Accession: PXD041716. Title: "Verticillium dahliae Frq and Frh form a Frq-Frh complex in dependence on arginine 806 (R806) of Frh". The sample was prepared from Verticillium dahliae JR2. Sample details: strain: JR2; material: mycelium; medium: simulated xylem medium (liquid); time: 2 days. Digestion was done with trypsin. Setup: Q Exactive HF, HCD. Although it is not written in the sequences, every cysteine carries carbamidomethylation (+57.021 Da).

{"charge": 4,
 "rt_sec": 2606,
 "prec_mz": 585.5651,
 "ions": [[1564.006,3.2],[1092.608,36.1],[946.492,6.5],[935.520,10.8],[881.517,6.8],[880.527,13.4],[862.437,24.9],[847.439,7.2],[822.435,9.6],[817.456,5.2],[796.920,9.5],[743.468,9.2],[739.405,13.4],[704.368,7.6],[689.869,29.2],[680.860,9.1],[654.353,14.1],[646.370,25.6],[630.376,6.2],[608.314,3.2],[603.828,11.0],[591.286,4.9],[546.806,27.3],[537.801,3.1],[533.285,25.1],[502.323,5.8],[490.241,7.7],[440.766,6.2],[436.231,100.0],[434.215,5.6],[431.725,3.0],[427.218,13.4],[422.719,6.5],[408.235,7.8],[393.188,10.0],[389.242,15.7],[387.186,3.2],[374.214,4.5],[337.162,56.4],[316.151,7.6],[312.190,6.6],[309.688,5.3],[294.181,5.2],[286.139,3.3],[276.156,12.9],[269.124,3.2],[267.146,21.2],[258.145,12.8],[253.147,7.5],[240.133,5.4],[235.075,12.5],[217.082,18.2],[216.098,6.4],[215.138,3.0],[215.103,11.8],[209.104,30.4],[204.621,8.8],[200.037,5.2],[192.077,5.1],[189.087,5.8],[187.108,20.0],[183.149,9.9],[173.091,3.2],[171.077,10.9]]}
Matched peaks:
* 276.156 = y2 +EK
* 389.242 = y3 +L
* 502.323 = y4 +I
* 630.376 = y5 +Q
* 743.468 = y6 +L
* 880.527 = y7 +H
* 440.766 = y7²⁺
* 294.181 = y7³⁺
* 1092.608 = y9 +PD
* 546.806 = y9²⁺
* 603.828 = y10²⁺ +N
* 654.353 = y11²⁺ +T
* 689.869 = y12²⁺ +A
* 739.405 = y13²⁺ +V
* 796.920 = y14²⁺ +D
* 847.439 = y15²⁺ +T
* 209.104 = b2 +AH
* 337.162 = b3 +Q
* 436.231 = b4 +V
* 533.285 = b5 +P
* 267.146 = b5²⁺
* 646.370 = b6 +I
* 374.214 = b7²⁺ +T
* 862.437 = b8 +D
* 431.725 = b8²⁺
* 258.145 = y2-H2O
* 537.801 = y9-H2O²⁺
* 680.860 = y12-H2O²⁺
* 422.719 = b8-H2O²⁺
* 408.235 = a4
* 173.091 = AT internal
* 187.108 = DV-CO internal
* 189.087 = TD-CO internal
* 215.103 = DV internal
* 215.138 = IT internal
* 216.098 = TN internal
* 217.082 = TD internal
* 286.139 = DVA internal
* 312.190 = PIT internal
* 316.151 = TDV internal
* 387.186 = TDVA internal
* 427.218 = PITD internal
* 591.286 = PDHLQ internal
Interpretation: AHQVPITDVATNPDHLQILEK, 99%
Mass error: +1.4 ppm
Intensity explained: 82%
Backbone bonds with an ion: 17 of 20
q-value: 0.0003
Species: Verticillium dahliae
Precursor neutral mass: 2338.231 Da
Order not fixed by the main ion series: A1-H2, P13-D14, E20-K21